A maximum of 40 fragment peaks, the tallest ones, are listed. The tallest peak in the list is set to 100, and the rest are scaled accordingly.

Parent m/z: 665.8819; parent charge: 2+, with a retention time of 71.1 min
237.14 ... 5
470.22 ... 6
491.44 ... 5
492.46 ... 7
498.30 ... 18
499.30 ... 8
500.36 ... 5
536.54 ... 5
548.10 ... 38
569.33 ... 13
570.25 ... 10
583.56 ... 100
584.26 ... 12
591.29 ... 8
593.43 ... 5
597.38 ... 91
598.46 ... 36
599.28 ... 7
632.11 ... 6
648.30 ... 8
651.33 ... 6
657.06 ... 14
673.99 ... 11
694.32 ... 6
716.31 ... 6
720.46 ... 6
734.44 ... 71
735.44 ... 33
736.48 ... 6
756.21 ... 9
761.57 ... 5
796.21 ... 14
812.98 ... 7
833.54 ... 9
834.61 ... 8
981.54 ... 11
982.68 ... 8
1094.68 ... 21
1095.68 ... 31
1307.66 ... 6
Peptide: KGQALVPTWLAF
Certainty: almost certain, 99%
Modified residues: none
Theoretical neutral mass: 1329.7445 Da
Error: +3.6 ppm
Explained intensity: 72%
Cleavages seen: 6 of 11
Measured neutral mass: 1329.749 Da
Specificity: one end was not made by the enzyme
Residues whose order the peaks leave open: K1-L5, T8-W9
Peak annotations: 237.14 y2, 734.44 y6, 833.54 y7, 498.30 b5, 597.38 b6, 694.32 b7, 981.54 b9, 491.44 b9++, 1094.68 b10, 548.10 b10++, 583.56 b11++, 716.31 y6-H2O, 470.22 a5, 569.33 a6, 657.06 precursor-H2O++, 598.46 b6 M+1, 735.44 y6 M+1, 982.68 b9 M+1

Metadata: Material from Cutibacterium granulosum DSM 20700 was analysed. Proteins were subjected to digestion with trypsin. Instrument: Orbitrap Fusion Lumos (fragmentation by CID). The fragment scans are low resolution (about ±0.5 m/z).